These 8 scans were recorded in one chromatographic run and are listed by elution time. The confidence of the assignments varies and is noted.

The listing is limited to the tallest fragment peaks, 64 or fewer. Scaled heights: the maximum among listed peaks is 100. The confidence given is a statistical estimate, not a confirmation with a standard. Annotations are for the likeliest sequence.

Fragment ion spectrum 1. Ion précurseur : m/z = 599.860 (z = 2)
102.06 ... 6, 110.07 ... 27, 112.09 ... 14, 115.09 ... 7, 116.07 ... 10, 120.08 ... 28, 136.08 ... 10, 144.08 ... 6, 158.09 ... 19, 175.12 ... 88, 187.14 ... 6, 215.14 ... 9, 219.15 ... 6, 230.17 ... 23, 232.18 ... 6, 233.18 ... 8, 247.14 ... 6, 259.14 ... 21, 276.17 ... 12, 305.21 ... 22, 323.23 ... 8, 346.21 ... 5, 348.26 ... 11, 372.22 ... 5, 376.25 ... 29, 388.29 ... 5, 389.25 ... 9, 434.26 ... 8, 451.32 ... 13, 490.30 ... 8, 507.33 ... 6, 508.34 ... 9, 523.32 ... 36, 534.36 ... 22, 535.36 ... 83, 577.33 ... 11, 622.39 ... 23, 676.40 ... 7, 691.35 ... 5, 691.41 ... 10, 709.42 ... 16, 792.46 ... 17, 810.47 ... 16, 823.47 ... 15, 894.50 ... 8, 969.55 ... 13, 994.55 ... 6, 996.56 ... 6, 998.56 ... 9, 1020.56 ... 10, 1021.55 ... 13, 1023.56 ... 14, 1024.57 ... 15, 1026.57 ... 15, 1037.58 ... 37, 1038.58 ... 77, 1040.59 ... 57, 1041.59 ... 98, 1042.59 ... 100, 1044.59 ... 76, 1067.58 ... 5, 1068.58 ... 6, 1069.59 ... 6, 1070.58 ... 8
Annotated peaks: 175.12 y1 +R, 276.17 y2 +T, 389.25 y3 +L, 490.30 y4 +T, 577.33 y5 +S, 676.40 y6 +V, 823.47 y7 +F, 376.25 b1 +(+304.21)-A, 523.32 b2 +F, 622.39 b3 +V, 709.42 b4 +S, 810.47 b5 +T, 158.09 y1-NH3, 259.14 y2-NH3, 372.22 y3-NH3, 691.41 b4-H2O, 792.46 b5-H2O, 348.26 a1, 112.09 imm(R-NH3), 120.08 imm(F), 305.21 cleaved tag
Assignment: (+304.21)-AFVSTLTR, firm
Monoisotopic mass: 1197.7042 Da
Matched intensity: 32%
Bonds covered: 7 of 7
Residues whose order the peaks leave open: none

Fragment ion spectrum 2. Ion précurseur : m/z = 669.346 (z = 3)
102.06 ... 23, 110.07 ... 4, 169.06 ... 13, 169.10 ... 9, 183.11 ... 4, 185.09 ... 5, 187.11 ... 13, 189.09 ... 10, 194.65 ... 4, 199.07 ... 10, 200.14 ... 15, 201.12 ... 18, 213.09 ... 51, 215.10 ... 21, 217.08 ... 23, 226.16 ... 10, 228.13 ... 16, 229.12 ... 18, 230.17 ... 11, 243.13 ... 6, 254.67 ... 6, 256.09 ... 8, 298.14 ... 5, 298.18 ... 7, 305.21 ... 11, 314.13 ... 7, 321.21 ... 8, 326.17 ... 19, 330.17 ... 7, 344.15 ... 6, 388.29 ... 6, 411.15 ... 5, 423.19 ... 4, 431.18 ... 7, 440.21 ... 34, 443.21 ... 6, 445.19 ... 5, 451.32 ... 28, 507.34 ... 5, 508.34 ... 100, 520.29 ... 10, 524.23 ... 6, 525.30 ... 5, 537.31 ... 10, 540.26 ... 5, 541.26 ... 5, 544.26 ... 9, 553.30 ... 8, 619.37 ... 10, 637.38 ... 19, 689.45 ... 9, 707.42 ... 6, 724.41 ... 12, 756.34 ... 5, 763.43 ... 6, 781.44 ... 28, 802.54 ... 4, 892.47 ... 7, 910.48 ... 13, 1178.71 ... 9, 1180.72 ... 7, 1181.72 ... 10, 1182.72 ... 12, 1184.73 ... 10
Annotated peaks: 451.32 y1 +K(+304.21), 226.16 y1++, 508.34 y2 +G, 254.67 y2++, 637.38 y3 +E, 724.41 y4 +S, 781.44 y5 +G, 910.48 y6 +E, 215.10 b2 +VD, 443.21 b4 +ID, 544.26 b5 +T, 756.34 b7 +PD, 619.37 y3-H2O, 763.43 y5-H2O, 892.47 y6-H2O, 187.11 a2, 314.13 int DTP, 326.17 int PDI, 330.17 int IDT, 344.15 int DID, 440.21 int PDIN, 445.19 int DIDT, 553.30 int PDINI, 102.06 imm(E), 305.21 cleaved tag
Assignment: VDIDTPDINIEGSEGK(+304.21), firm
Monoisotopic mass: 2005.0176 Da
Matched intensity: 52%
Bonds covered: 10 of 15
Residues whose order the peaks leave open: V1-D2, I3-D4, P6-D7, I8-I10

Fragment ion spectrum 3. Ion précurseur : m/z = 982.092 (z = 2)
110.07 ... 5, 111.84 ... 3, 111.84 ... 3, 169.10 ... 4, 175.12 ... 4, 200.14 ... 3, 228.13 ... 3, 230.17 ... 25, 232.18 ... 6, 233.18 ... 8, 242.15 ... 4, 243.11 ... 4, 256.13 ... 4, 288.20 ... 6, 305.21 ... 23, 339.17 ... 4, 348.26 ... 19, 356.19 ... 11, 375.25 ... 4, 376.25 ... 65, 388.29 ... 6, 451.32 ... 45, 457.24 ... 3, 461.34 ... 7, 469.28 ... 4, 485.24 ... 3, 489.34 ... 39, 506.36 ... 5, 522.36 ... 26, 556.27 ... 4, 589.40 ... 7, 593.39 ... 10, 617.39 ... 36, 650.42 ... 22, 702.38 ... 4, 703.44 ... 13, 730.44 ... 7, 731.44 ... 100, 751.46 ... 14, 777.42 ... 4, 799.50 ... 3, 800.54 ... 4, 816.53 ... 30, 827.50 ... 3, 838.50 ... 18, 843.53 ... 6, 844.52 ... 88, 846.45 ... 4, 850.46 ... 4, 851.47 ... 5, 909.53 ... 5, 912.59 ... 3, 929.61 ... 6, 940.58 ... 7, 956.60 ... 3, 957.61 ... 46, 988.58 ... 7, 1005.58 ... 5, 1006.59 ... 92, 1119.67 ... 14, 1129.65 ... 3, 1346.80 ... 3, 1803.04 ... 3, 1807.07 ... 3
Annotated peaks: 451.32 y1 +K(+304.21), 522.36 y2 +A, 593.39 y3 +A, 650.42 y4 +G, 751.46 y5 +T, 838.50 y6 +S, 909.53 y7 +A, 1006.59 y8 +P, 1119.67 y9 +I, 1346.80 y11 +NI, 376.25 b1 +(+304.21)-A, 489.34 b2 +L, 617.39 b3 +Q, 731.44 b4 +N, 844.52 b5 +I, 957.61 b6 +I, 988.58 y8-H2O, 827.50 b5-NH3, 940.58 b6-NH3, 348.26 a1, 461.34 a2, 589.40 a3, 703.44 a4, 816.53 a5, 929.61 a6, 169.10 int PA, 200.14 int NI-CO, 228.13 int NI, 242.15 int LQ, 243.11 int QN, 256.13 int PAS, 356.19 int LQN, 469.28 int LQNI, 485.24 int PASTGA, 305.21 cleaved tag
Assignment: (+304.21)-ALQNIIPASTGAAK(+304.21), firm
Monoisotopic mass: 1962.1759 Da
Matched intensity: 84%
Bonds covered: 13 of 13
Residues whose order the peaks leave open: none

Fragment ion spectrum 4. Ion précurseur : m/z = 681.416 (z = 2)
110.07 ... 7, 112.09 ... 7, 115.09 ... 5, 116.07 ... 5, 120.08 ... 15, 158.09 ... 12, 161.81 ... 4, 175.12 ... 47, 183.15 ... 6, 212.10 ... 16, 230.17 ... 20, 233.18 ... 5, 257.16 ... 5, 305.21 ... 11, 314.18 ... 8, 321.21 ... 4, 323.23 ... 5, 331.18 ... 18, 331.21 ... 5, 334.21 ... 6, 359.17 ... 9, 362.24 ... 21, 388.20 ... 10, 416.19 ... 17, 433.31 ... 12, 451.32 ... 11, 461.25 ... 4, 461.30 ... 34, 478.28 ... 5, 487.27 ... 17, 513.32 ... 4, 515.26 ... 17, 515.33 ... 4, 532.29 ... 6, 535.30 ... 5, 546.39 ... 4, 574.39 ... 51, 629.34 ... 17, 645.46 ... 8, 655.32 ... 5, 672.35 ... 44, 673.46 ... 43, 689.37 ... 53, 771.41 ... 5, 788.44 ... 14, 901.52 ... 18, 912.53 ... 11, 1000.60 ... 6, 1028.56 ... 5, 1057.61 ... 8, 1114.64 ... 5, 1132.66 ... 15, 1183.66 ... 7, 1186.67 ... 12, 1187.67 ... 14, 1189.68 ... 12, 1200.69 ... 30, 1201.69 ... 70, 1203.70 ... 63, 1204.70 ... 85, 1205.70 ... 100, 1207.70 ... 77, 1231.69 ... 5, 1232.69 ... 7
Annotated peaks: 175.12 y1 +R, 331.21 y3 +GV, 478.28 y4 +F, 535.30 y5 +G, 689.37 y7 +PG, 788.44 y8 +V, 901.52 y9 +L, 1000.60 y10 +V, 362.24 b1 +(+304.21)-G, 461.30 b2 +V, 574.39 b3 +L, 673.46 b4 +V, 158.09 y1-NH3, 257.16 y2-NH3, 314.18 y3-NH3, 461.25 y4-NH3, 672.35 y7-NH3, 771.41 y8-NH3, 433.31 a2, 546.39 a3, 645.46 a4, 212.10 int PGG, 359.17 int PGGF, 416.19 int PGGFG, 515.26 int PGGFGV, 112.09 imm(R-NH3), 120.08 imm(F), 305.21 cleaved tag
Assignment: (+304.21)-GVLVPGGFGVR, firm
Monoisotopic mass: 1360.8152 Da
Matched intensity: 42%
Bonds covered: 8 of 10
Residues whose order the peaks leave open: P5-G6, G9-V10

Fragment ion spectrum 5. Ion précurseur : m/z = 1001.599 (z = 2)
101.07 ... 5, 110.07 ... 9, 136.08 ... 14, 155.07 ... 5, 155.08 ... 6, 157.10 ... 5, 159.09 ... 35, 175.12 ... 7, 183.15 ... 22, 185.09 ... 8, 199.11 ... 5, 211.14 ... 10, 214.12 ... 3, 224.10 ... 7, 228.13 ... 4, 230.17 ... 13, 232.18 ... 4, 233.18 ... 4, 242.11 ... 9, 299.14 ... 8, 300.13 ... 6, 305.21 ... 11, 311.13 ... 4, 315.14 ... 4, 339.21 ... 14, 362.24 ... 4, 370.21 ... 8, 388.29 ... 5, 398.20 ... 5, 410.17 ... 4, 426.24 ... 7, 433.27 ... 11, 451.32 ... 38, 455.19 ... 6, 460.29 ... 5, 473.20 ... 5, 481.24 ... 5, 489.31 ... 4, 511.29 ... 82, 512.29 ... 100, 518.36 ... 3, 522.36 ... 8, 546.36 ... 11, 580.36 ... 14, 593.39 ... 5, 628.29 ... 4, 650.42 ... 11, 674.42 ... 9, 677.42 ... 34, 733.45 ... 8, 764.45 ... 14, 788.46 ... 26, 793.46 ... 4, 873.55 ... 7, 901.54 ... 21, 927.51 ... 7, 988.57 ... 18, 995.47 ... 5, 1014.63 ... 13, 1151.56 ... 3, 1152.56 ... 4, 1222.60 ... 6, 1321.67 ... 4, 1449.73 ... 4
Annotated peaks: 451.32 y1 +K(+304.21), 522.36 y2 +A, 593.39 y3 +A, 650.42 y4 +G, 733.45 y5 +T(-18.01), 988.57 y8 +PAS, 362.24 b1 +(+304.21)-G, 433.27 b2 +A, 546.36 b3 +L, 674.42 b4 +Q, 788.46 b5 +N, 901.54 b6 +I, 1014.63 b7 +I, 518.36 a3, 873.55 a6, 224.10 int AST(-18.01)-H2O, 242.11 int AST(-18.01), 299.14 int AST(-18.01)G, 101.07 imm(Q), 305.21 cleaved tag
Assignment: (+304.21)-GALQNIIPAST(-18.01)GAAK(+304.21), fair; else (+304.21)-GALQNIIPAS(-18.01)TGAAK(+304.21), speculative
Same sequence; the site is what is uncertain.

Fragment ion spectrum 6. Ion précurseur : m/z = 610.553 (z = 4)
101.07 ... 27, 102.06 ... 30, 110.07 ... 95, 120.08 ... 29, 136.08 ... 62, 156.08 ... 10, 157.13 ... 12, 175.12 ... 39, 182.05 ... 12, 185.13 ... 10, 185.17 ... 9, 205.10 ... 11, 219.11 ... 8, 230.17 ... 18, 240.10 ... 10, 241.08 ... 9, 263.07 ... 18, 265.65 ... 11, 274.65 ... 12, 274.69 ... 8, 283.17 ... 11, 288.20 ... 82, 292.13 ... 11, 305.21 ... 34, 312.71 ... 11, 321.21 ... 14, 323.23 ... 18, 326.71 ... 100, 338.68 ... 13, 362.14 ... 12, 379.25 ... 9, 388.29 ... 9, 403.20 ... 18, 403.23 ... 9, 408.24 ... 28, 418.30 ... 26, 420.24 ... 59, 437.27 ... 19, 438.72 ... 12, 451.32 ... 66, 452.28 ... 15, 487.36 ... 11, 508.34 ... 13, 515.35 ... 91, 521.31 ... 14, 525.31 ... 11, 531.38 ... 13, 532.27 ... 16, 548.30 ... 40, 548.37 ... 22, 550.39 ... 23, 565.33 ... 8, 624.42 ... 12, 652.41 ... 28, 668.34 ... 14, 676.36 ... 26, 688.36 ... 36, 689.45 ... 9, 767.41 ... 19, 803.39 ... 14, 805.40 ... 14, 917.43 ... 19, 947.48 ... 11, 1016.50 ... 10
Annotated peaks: 175.12 y1 +R, 288.20 y2 +L, 403.23 y3 +D, 532.27 y4 +E, 688.36 y6 +GV, 803.39 y7 +D, 917.43 y8 +N, 1016.50 y9 +V, 420.24 b1 +(+304.21)-D, 548.30 b2 +Q, 676.36 b3 +Q, 805.40 b4 +E, 947.48 b6 +AA, 362.14 int VDM(+15.99), 101.07 imm(Q), 102.06 imm(E), 305.21 cleaved tag
Assignment: (+304.21)-DQQEAALVDM(+15.99)VNDGVEDLR with an M+2 precursor, firm
Monoisotopic mass: 2436.1763 Da
Matched intensity: 32%
Bonds covered: 13 of 18
Residues whose order the peaks leave open: L7-M10, G14-V15

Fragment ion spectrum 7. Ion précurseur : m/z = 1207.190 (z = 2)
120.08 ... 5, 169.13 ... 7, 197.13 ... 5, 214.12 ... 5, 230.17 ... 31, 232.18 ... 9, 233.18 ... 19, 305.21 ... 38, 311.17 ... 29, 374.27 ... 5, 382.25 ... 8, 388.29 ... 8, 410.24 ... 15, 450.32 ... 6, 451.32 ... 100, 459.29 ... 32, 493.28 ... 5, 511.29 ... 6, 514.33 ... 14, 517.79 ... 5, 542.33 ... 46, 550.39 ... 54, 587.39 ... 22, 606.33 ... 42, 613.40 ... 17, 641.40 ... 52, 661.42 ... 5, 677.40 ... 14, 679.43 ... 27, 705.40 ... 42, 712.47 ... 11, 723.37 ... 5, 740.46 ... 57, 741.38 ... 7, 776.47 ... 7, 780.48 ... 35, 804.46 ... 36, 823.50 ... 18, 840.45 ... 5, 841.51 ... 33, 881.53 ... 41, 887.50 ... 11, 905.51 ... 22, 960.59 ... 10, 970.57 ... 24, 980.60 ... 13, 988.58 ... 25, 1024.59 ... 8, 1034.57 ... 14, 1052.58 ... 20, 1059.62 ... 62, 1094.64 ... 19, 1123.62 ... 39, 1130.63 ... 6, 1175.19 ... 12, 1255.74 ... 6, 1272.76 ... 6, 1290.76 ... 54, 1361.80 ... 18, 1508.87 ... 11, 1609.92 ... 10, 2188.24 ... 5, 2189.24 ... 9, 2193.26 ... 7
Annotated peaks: 451.32 y1 +K(+304.21), 550.39 y2 +V, 679.43 y3 +E, 780.48 y4 +T, 881.53 y5 +T, 980.60 y6 +V, 1094.64 y7 +N, 1290.76 y9 +PV, 1361.80 y10 +A, 1508.87 y11 +F, 1609.92 y12 +T, 459.29 b2 +(+304.21)-PG, 606.33 b3 +M(+15.99), 705.40 b4 +V, 804.46 b5 +V, 905.51 b6 +T, 1052.58 b7 +F, 1123.62 b8 +A, 661.42 y3-H2O, 1272.76 y9-H2O, 542.33 b3-CH4SO, 641.40 b4-CH4SO, 740.46 b5-CH4SO, 841.51 b6-CH4SO, 887.50 b6-H2O, 988.58 b7-CH4SO, 1034.57 b7-H2O, 1059.62 b8-CH4SO, 1255.74 b10-CH4SO, 374.27 a1, 677.40 a4, 776.47 a5, 1024.59 a7, 1175.19 precursor-CH4SO++, 169.13 int PV-CO, 197.13 int PV, 214.12 int VN, 311.17 int PVN, 410.24 int PVNV, 511.29 int PVNVT, 120.08 imm(F), 305.21 cleaved tag
Assignment: (+304.21)-PGM(+15.99)VVTFAPVNVTTEVK(+304.21), firm
Monoisotopic mass: 2412.3584 Da
Matched intensity: 81%
Bonds covered: 14 of 16
Residues whose order the peaks leave open: P1-G2, P9-V10

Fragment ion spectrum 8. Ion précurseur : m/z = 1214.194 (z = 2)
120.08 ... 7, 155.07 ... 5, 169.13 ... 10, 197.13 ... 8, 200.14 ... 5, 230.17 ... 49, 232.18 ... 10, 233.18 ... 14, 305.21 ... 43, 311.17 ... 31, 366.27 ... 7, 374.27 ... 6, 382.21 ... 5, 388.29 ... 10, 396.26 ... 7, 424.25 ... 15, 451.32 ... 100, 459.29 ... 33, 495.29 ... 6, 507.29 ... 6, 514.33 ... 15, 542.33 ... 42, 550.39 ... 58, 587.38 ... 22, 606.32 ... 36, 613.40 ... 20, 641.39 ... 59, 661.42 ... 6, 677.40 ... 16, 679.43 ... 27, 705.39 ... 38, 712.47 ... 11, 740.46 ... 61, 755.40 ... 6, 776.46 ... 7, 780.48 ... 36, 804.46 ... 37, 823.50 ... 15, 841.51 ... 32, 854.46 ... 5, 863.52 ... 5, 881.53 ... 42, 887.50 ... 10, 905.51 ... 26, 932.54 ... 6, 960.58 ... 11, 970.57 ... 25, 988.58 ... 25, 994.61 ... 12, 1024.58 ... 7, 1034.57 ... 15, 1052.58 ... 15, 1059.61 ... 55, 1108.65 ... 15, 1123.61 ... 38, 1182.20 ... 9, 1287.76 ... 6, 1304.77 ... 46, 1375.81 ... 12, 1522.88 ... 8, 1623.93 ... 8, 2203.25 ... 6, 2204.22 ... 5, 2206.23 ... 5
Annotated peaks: 451.32 y1 +K(+304.21), 550.39 y2 +V, 679.43 y3 +E, 780.48 y4 +T, 881.53 y5 +T, 994.61 y6 +I, 1108.65 y7 +N, 1304.77 y9 +PV, 1375.81 y10 +A, 1522.88 y11 +F, 1623.93 y12 +T, 459.29 b2 +(+304.21)-PG, 606.32 b3 +M(+15.99), 705.39 b4 +V, 804.46 b5 +V, 905.51 b6 +T, 1052.58 b7 +F, 1123.61 b8 +A, 661.42 y3-H2O, 863.52 y5-H2O, 542.33 b3-CH4SO, 641.39 b4-CH4SO, 740.46 b5-CH4SO, 841.51 b6-CH4SO, 887.50 b6-H2O, 988.58 b7-CH4SO, 1034.57 b7-H2O, 1059.61 b8-CH4SO, 374.27 a1, 677.40 a4, 776.46 a5, 1024.58 a7, 1182.20 precursor-CH4SO++, 169.13 int PV-CO, 197.13 int PV, 311.17 int PVN, 382.21 int APVN, 424.25 int PVNI, 120.08 imm(F), 305.21 cleaved tag
Assignment: (+304.21)-PGM(+15.99)VVTFAPVNITTEVK(+304.21), firm
Monoisotopic mass: 2426.3740 Da
Matched intensity: 79%
Bonds covered: 14 of 16
Residues whose order the peaks leave open: P1-G2, P9-V10

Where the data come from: Species sampled: Homo sapiens. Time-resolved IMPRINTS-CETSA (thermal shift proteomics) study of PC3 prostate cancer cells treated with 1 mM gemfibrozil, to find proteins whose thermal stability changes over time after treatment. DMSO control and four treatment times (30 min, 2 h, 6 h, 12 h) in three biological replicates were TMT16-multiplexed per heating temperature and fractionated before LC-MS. Sample conditions: strain: PC3; fraction: 18. Digest: trypsin. Precursors were fragmented using HCD; instrument: Q Exactive.